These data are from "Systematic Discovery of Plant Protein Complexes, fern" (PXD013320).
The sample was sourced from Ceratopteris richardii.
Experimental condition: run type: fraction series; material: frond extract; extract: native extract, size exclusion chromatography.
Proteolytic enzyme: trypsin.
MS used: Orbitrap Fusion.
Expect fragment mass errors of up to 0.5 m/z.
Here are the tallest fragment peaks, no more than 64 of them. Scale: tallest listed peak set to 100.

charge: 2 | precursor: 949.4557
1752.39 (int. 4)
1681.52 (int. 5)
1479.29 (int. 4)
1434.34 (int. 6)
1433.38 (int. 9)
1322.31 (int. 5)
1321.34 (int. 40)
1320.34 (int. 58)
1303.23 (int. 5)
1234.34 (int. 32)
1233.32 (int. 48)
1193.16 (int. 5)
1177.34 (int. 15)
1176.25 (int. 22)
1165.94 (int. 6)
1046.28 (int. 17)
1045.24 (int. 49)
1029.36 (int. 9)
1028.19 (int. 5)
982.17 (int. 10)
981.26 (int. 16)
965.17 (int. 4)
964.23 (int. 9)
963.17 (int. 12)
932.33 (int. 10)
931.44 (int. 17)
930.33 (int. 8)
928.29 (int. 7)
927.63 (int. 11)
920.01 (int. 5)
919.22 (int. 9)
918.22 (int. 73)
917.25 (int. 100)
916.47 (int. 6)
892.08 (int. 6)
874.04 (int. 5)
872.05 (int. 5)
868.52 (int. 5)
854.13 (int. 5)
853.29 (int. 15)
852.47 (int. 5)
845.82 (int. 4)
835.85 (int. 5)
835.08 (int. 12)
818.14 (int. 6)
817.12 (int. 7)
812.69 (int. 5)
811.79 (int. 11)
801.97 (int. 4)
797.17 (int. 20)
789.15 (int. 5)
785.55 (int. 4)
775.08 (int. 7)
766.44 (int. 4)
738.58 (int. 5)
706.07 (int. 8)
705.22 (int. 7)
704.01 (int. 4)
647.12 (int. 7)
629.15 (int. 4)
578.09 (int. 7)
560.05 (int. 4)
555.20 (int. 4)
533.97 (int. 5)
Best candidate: FESTLSGMQPDTALAMAK - fairly confident, 90%
Modified residues: none
Monoisotopic mass: 1896.8961 Da
Precursor mass error: +0.4 ppm
Intensity explained: 68%
Backbone bonds with an ion: 7 of 17
Protein: AB hydrolase-1 domain-containing protein (KP509_25G039400, A0A8T2RPL1)
Position in protein: 185-202
Order not shown by the fragments: F1-E2, S3-T4, G7-M8, P10-D11, T12-K18
Annotated peaks:
* 560.05 = b5-H2O
* 578.09 = b5
* 647.12 = b6-H2O
* 704.01 = b7-H2O
* 705.22 = y7
* 811.79 = y16 2+
* 835.08 = b8-H2O
* 853.29 = b8
* 854.13 = b8 isotope
* 917.25 = y9
* 918.22 = y9 isotope
* 963.17 = b9-H2O
* 981.26 = b9
* 982.17 = b9 isotope
* 1028.19 = y10-NH3
* 1045.24 = y10
* 1046.28 = y10 isotope
* 1176.25 = y11 or b11-NH3
* 1193.16 = b11
* 1233.32 = y12
* 1234.34 = y12 isotope
* 1320.34 = y13
* 1321.34 = y13 isotope
* 1433.38 = y14
* 1434.34 = y14 isotope